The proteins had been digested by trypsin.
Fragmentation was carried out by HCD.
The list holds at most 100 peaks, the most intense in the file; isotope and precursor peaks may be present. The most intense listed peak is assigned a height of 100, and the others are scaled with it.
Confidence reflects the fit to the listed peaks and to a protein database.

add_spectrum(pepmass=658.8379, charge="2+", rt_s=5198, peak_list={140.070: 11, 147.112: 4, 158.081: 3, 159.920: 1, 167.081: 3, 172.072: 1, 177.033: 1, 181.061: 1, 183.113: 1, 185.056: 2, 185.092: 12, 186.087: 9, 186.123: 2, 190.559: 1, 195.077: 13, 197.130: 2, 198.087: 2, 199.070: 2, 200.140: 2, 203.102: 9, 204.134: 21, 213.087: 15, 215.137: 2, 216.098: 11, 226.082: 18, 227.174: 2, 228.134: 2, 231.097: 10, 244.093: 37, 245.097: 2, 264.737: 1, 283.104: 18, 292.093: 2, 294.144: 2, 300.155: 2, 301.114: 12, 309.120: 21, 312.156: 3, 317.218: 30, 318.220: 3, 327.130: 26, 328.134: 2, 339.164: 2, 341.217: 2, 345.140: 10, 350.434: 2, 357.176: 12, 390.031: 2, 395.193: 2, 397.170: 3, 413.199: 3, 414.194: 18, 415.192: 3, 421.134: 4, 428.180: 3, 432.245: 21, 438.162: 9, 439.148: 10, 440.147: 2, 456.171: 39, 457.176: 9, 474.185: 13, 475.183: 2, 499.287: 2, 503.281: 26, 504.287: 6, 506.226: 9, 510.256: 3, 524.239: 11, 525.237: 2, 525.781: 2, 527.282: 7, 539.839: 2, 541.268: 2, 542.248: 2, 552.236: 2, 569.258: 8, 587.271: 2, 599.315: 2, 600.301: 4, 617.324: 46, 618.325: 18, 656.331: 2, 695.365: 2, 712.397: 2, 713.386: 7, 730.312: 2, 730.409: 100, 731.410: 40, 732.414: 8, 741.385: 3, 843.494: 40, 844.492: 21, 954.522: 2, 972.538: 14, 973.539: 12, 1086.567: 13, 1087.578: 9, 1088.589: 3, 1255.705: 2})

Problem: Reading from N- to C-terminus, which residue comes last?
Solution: The residue is lysine (K).

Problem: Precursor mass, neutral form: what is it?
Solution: M = (m/z − 1.00728) × 2 = 1315.661 Da.

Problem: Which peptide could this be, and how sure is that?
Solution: ETNEILNADLGK
Confidence: 0.99
Other contenders: none

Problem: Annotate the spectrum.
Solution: 147.112 (y1); 204.134 (y2); 317.218 (y3); 432.245 (y4); 503.281 (y5); 617.324 (y6); 730.409 (y7); 843.494 (y8); 972.538 (y9); 1086.567 (y10); 231.097 (b2); 345.140 (b3); 474.185 (b4); 587.271 (b5); 186.123 (y2-H2O); 599.315 (y6-H2O); 600.301 (y6-NH3); 712.397 (y7-H2O); 713.386 (y7-NH3); 954.522 (y9-H2O); 213.087 (b2-H2O); 327.130 (b3-H2O); 456.171 (b4-H2O); 569.258 (b5-H2O); 203.102 (a2); 186.087 (internal NA); 198.087 (internal TN-H2O); 200.140 (internal LN-CO); 216.098 (internal TN); 226.082 (internal NE-H2O); 227.174 (internal IL); 228.134 (internal LN); 244.093 (internal NE); 300.155 (internal ADL); 301.114 (internal NAD); 339.164 (internal NEI-H2O); 341.217 (internal ILN); 357.176 (internal NEI); 245.097 (internal NE 13C); 318.220 (y3 13C); 328.134 (b3-H2O 13C); 457.176 (b4-H2O 13C); 504.287 (y5 13C); 618.325 (y6 13C); 731.410 (y7 13C); 732.414 (y7 13C2); 844.492 (y8 13C); 973.539 (y9 13C); 1087.578 (y10 13C); 1088.589 (y10 13C2)

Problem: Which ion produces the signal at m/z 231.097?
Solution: The m/z 231.097 peak is b2, meaning the first 2 residues (ET), charge 1+.

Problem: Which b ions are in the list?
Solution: b2, b3, b4 and b5.